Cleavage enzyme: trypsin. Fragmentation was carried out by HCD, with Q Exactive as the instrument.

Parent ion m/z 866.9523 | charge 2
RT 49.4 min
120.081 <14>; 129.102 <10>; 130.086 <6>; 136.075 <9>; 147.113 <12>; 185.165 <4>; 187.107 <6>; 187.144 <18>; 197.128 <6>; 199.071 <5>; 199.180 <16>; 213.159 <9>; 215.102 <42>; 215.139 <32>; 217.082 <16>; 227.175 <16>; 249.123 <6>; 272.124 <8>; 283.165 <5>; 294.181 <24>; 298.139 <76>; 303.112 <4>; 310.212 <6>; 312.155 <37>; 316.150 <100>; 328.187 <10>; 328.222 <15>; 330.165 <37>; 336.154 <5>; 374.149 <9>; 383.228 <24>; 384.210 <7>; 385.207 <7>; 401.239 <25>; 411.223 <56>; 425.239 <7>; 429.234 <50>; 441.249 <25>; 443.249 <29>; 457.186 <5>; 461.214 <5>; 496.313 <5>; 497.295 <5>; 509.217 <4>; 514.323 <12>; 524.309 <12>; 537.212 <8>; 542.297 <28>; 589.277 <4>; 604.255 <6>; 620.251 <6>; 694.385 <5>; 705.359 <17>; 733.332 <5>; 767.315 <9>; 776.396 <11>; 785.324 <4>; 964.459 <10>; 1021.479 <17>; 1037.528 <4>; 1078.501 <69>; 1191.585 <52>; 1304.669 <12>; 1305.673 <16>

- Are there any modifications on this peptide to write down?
  None to report.

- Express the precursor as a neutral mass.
  M = (m/z − 1.00728) × 2 = 1731.890 Da.

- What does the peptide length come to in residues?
  Number of residues: 16.

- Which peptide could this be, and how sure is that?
  VDTLIIGGGMAYTFFK - very strong, 99%

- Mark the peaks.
  y1 = 147.113 | y2 = 294.181 | y3 = 441.249 | y4 = 542.297 | y5 = 705.359 | y6 = 776.396 | y8 = 964.459 | y9 = 1021.479 | y10 = 1078.501 | y12 = 1304.669 | b2 = 215.102 | b3 = 316.150 | b4 = 429.234 | y1-H2O = 129.102 | y1-NH3 = 130.086 | b3-H2O = 298.139 | b4-H2O = 411.223 | b5-H2O = 524.309 | a2 = 187.107 | a4 = 401.239 | TL-CO internal = 187.144 | TL-H2O internal = 197.128 | DT-H2O internal = 199.071 | LI-CO internal = 199.180 | TL internal = 215.139 | DT internal = 217.082 | LI internal = 227.175 | TF internal = 249.123 | GGGM internal = 303.112 | TLI-H2O internal = 310.212 | DTL-H2O internal = 312.155 | TLI internal = 328.222 | DTL internal = 330.165 | AYT internal = 336.154 | DTLI internal = 443.249 | immonium F = 120.081 | immonium Y = 136.075 | y12 iso1 = 1305.673

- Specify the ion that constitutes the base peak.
  m/z 316.150 = b3; the first 3 residues (VDT), charge 1+.

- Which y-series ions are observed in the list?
  y1, y2, y3, y4, y5, y6, y8, y9, y10 and y12.

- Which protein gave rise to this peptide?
  Phosphoglycerate kinase (pgk, A3DBQ0, Acetivibrio thermocellus), residues 216 to 231.